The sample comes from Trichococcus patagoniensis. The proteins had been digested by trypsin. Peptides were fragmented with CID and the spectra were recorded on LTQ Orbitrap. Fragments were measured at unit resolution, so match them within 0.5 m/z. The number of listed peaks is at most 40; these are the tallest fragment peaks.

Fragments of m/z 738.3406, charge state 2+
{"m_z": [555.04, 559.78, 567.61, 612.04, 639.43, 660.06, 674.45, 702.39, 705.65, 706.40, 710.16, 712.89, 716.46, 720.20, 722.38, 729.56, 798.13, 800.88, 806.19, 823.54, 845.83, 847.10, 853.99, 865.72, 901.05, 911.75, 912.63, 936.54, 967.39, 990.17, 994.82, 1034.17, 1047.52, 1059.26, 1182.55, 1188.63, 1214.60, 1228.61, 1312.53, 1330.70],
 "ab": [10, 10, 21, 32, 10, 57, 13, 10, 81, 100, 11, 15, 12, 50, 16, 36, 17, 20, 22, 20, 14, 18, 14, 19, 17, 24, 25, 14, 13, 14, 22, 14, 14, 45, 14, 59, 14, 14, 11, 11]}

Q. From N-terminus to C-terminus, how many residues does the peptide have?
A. Residue count: 11.

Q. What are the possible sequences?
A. WTEFNWSQSYK
Estimated confidence: high

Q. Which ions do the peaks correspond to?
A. y5 (612.04); y6 (798.13); y8 (1059.26); y9 (1188.63); b5-H2O (660.06); b6-NH3 (847.10); parent-H2O++ (729.56)